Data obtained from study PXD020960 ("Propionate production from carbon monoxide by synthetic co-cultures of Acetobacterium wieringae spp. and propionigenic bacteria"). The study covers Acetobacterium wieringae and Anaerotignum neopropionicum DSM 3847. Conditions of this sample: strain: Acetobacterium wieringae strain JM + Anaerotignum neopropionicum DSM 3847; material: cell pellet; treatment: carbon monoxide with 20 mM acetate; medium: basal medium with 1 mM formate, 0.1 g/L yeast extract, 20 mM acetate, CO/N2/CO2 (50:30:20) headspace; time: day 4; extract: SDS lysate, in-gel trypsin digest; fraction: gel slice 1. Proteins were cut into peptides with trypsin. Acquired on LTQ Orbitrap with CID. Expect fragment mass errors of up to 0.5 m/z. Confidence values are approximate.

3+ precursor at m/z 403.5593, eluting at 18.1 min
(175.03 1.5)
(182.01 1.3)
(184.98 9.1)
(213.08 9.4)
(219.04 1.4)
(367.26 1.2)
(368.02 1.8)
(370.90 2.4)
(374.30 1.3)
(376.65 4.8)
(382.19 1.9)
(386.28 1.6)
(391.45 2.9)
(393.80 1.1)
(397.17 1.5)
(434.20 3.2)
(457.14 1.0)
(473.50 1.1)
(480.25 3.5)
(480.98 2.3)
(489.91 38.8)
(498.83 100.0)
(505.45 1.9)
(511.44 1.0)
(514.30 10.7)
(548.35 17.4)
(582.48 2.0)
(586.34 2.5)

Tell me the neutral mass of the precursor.
Subtract 1.00728 from the m/z and multiply the result by 3: 1207.656 Da.

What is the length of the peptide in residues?
Its length is 11 residues.

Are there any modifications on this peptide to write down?
Modifications to report: none.

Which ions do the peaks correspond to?
y7++ (376.65); y8++ +D (434.20); y9++ +E (498.83); y10++ +V (548.35); b2 +LV (213.08); b5 +EDG (514.30); y9-H2O++ (489.91)

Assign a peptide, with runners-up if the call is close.
LVEDGLAHNIK
Estimated probability: 99%